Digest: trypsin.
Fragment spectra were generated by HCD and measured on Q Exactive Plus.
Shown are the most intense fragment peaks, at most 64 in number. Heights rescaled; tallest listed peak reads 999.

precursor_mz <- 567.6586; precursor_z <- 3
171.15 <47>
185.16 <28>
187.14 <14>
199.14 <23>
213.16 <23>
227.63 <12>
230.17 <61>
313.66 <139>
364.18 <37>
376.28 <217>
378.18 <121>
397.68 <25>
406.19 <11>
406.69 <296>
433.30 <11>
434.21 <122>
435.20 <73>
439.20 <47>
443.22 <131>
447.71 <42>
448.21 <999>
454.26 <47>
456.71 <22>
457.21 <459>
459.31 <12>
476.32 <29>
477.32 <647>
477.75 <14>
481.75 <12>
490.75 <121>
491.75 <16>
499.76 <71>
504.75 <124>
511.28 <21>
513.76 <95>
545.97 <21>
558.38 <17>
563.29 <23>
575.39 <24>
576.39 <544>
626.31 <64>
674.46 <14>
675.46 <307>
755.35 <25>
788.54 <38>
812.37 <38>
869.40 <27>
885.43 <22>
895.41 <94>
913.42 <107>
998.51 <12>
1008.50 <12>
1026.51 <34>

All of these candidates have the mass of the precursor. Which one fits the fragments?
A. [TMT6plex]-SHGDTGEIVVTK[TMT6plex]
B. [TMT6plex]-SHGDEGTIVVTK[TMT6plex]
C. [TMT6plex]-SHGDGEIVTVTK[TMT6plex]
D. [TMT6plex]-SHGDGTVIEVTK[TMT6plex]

It is B, [TMT6plex]-SHGDEGTIVVTK[TMT6plex].

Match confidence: near certain
Ions assigned: 376.28 = y1 +K[TMT6plex], 477.32 = y2 +T, 576.39 = y3 +V, 675.46 = y4 +V, 788.54 = y5 +I, 454.26 = b2 +[TMT6plex]-SH, 227.63 = b2(2+), 511.28 = b3 +G, 626.31 = b4 +D, 313.66 = b4(2+), 755.35 = b5 +E, 378.18 = b5(2+), 812.37 = b6 +G, 406.69 = b6(2+), 913.42 = b7 +T, 457.21 = b7(2+), 1026.51 = b8 +I, 513.76 = b8(2+), 563.29 = b9(2+) +V, 459.31 = y2-H2O, 558.38 = y3-H2O, 397.68 = b6-H2O(2+), 895.41 = b7-H2O, 448.21 = b7-H2O(2+), 1008.50 = b8-H2O, 504.75 = b8-H2O(2+), 885.43 = a7, 998.51 = a8, 171.15 = int(VV-CO), 185.16 = int(IV-CO), 199.14 = int(VV), 213.16 = int(IV), 230.17 = cleaved tag